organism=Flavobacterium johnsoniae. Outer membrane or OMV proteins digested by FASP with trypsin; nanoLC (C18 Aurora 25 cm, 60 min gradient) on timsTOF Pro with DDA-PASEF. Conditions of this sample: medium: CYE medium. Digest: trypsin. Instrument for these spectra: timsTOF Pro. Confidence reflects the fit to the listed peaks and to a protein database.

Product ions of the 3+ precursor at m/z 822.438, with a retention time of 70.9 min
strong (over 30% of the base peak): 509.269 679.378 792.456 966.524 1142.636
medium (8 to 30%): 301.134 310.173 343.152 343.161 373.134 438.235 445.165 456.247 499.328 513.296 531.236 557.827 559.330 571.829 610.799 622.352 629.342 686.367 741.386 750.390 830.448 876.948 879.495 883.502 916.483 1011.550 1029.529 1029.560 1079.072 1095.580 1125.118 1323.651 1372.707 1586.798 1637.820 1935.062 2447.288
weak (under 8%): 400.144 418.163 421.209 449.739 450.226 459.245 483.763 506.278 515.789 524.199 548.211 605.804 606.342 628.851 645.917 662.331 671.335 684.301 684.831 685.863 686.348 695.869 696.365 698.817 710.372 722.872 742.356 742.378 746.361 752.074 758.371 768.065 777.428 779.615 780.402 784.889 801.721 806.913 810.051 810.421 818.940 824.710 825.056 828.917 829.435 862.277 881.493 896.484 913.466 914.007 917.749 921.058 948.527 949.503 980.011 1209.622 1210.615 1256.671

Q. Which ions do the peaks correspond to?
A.
310.173  y2
438.235  y3
509.269  y4
622.352  y5
679.378  y6
792.456  y7
879.495  y8
966.524  y9
483.763  y9++
1209.622  y11
1323.651  y12
662.331  y12++
818.940  y15++
1935.062  y18
1125.118  y21++
418.163  b4
531.236  b5
829.435  b8
916.483  b9
1029.560  b10
1142.636  b11
571.829  b11++
1256.671  b12
628.851  b12++
686.367  b13++
750.390  b14++
1586.798  b15
421.209  y3-NH3
948.527  y9-H2O
949.503  y9-NH3
710.372  y13-NH3++
810.421  y15-NH3++
400.144  b4-H2O
449.739  b9-H2O++
450.226  b9-NH3++
1011.550  b10-H2O
506.278  b10-H2O++
741.386  b14-H2O++
784.889  b15-H2O++
828.917  b16-NH3++
913.466  b18-H2O++
343.161  internal LND
445.165  internal NDQS
456.247  internal ILND
1210.615  y11 isotope

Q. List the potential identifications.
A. TDSNIKGISILNDQSSLGLAQYK
Confidence: 99%

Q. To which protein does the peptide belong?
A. Protease-4 (SAMN05444388_101194, A0A1M5G010), residues 89 to 111.

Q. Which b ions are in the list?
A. b4, b5, b8, b9, b10, b11, b12, b13, b14 and b15.

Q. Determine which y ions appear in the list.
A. y2, y3, y4, y5, y6, y7, y8, y9, y11, y12, y15, y18 and y21.

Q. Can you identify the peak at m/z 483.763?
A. Ion: y9++. m/z: 483.763. Corresponds to the last 9 residues (SSLGLAQYK), charge 2+.